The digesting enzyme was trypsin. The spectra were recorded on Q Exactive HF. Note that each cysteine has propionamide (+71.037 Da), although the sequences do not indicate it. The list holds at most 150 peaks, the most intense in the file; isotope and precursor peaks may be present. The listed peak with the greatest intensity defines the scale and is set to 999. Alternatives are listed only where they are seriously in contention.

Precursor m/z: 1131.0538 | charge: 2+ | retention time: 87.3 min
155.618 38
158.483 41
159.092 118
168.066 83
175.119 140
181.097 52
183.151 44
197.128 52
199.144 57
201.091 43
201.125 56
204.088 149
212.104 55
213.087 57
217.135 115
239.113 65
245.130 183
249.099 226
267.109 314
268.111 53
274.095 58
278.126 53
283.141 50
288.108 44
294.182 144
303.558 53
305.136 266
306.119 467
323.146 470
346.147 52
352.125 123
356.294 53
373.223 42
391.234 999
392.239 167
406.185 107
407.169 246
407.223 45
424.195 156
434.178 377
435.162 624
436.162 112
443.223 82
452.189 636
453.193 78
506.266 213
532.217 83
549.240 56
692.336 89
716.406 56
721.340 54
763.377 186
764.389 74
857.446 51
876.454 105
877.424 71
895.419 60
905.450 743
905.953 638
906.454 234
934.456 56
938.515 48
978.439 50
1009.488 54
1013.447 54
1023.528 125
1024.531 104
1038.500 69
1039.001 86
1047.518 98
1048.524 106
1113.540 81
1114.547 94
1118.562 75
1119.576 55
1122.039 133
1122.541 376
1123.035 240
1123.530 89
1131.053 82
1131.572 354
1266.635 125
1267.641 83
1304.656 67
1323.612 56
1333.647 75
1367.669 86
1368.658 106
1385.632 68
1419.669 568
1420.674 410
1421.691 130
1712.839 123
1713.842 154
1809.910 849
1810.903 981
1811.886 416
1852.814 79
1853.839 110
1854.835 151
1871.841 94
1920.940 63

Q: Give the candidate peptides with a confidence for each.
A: QGHEPPTFTGWFLAWDPFK
Posterior probability: 90%
Alternatives: nothing close

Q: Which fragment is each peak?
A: y3 (391.234) | y15+i (1810.903) | y15 (1809.910) | y15²⁺ (905.450) | y15²⁺+i (905.953) | b4 (452.189) | b4-NH3 (435.162) | b3 (323.146) | b3-NH3 (306.119) | b4-H2O (434.178) | p-NH3²⁺ (1122.541) | internal HE (267.109) | b3-H2O (305.136) | p-NH3²⁺+i (1123.035) | y15²⁺+2i (906.454) | internal HE-H2O (249.099) | y4 (506.266) | y6 (763.377) | internal PF (245.130) | y3+i (392.239) | a4 (424.195) | y14+i (1713.842) | b16-NH3+i (1854.835) | y2 (294.182) | p-H2O²⁺ (1122.039) | y8 (1023.528) | y10 (1266.635) | y14 (1712.839) | W immonium (159.092) | internal PF-CO (217.135) | b4-NH3+i (436.162) | b16-NH3 (1853.839) | y7 (876.454) | y8+i (1024.531) | y5 (692.336) | p-NH3²⁺+2i (1123.530) | y11 (1367.669) | y17²⁺+i (1039.001) | y10+i (1267.641) | b5-NH3 (532.217) | b16-H2O (1852.814) | b4+i (453.193) | y17²⁺ (1038.500) | b12 (1385.632) | internal HE-CO (239.113) | y16-H2O (1920.940) | internal DP (213.087) | b5 (549.240) | internal HE+i (268.111) | b9-NH3 (978.439) | y3-H2O (373.223)

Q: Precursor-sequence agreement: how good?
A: The calculated value is m/z 1131.0444, and the resulting error is +8.3 ppm.

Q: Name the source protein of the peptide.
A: Villin-1 (VIL1, Q3SZP7), residues 700 to 718.

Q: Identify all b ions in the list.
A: b3, b4, b5 and b12.

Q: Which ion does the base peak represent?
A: The ion at m/z 391.234 is y3, corresponding to the last 3 residues (PFK), charge 1+.